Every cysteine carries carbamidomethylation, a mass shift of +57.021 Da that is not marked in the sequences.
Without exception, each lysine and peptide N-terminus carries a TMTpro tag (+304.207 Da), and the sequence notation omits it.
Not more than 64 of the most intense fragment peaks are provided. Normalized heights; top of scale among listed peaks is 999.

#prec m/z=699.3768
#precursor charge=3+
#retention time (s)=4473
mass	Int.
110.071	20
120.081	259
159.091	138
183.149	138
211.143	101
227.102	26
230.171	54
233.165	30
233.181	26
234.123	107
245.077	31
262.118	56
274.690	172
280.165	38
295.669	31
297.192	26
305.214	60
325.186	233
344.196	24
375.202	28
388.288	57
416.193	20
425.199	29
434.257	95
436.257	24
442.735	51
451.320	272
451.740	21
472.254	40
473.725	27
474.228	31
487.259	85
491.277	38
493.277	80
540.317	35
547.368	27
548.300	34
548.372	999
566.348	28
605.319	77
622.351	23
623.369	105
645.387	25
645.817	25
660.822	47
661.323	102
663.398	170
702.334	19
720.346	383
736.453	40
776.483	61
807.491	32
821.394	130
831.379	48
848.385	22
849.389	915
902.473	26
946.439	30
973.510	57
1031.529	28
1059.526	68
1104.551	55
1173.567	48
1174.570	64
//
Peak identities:
451.320: y1 +K
548.372: y2 +P
274.690: y2++
663.398: y3 +D
776.483: y4 +L
434.257: b1 +E
491.277: b2 +G
548.300: b3 +G
605.319: b4 +G
720.346: b5 +D
849.389: b6 +E
946.439: b7 +P
1059.526: b8 +L
1173.567: b9 +N
645.387: y3-H2O
702.334: b5-H2O
831.379: b6-H2O
821.394: a6
1031.529: a8
183.149: int(PL-CO)
211.143: int(PL)
227.102: int(EP)
234.123: int(NF-CO)
245.077: int(DE)
262.118: int(NF)
325.186: int(PLN)
375.202: int(LNF)
472.254: int(PLNF)
120.081: imm(F)
305.214: intact tag
1174.570: b9 isotope
ID: EGGGDEPLNFLDPK
Assignment confidence: high, 99%
Modified residues: only the fixed ones; Elemental formula: C81[13C]14H148N18[15N]4O30; Monoisotopic mass: 2095.1083 Da; Precursor mass error: +0.1 ppm; Matched intensity: 77%; Backbone bonds with an ion: 13 of 13; From protein: RRP12-like protein (RRP12, Q5JTH9); Residues: 1111-1124; Order taken from the database: none

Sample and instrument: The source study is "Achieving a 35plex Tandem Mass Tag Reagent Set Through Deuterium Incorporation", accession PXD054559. The sample was sourced from Homo sapiens. Sample conditions: material: cells. The proteins had been digested by trypsin. Frag. method: HCD.